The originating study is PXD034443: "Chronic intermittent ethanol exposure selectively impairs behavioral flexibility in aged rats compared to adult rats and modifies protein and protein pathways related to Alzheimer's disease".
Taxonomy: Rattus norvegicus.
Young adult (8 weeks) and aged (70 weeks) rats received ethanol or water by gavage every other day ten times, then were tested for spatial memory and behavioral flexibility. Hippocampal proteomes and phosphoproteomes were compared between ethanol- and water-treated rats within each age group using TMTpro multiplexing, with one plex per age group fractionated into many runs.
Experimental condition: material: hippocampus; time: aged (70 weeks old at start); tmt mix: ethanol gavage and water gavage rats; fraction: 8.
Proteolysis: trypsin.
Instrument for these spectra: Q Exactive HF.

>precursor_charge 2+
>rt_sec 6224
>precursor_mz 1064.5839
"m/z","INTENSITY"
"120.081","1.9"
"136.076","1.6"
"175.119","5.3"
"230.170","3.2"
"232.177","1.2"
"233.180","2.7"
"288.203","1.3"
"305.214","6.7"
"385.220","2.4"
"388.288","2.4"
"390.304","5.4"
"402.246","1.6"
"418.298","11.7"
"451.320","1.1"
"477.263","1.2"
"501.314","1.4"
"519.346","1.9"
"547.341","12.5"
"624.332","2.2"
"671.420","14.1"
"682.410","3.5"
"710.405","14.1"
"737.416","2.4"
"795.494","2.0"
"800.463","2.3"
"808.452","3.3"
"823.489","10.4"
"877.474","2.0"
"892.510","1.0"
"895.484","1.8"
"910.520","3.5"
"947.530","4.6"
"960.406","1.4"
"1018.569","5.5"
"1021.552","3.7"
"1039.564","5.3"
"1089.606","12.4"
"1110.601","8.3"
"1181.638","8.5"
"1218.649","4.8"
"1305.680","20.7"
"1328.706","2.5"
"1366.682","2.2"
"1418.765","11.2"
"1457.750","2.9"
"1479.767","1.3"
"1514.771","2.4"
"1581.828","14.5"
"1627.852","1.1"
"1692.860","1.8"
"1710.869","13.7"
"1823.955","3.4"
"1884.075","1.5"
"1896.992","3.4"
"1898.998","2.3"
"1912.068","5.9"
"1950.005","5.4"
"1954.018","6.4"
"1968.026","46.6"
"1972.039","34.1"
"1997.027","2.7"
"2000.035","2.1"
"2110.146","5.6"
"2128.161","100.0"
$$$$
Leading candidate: [+304.2071]-LEYISEAAFEGLVNLR (0.99)
Calculated mass: 2127.1537 Da; Precursor mass error: -0.2 ppm; Bond coverage: 15 of 15; Source protein: Leucine-rich repeat-containing protein 4B (Lrrc4b, P0CC10); Location: 197-212; Species: Rattus norvegicus; Order not fixed by the main ion series: none
Peak identities: imm F at 120.081, imm Y at 136.076, y1 at 175.119, y2 at 288.203, tag ion at 305.214, y3-NH3 at 385.220, a1 at 390.304, y3 at 402.246, b1 at 418.298, y4 at 501.314, a2 at 519.346, b2 at 547.341, y6 at 671.420, a3 at 682.410, b3 at 710.405, a4 at 795.494, y7 at 800.463, b4 at 823.489, b5-H2O at 892.510, b5 at 910.520, y8 at 947.530, y9 at 1018.569, b6-H2O at 1021.552, b6 at 1039.564, y10 at 1089.606, b7 at 1110.601, b8 at 1181.638, y11 at 1218.649, y12 at 1305.680, b9 at 1328.706, y13 at 1418.765, b10 at 1457.750, b11 at 1514.771, y14 at 1581.828, b12 at 1627.852, y15-H2O at 1692.860, y15 at 1710.869, p at 2128.161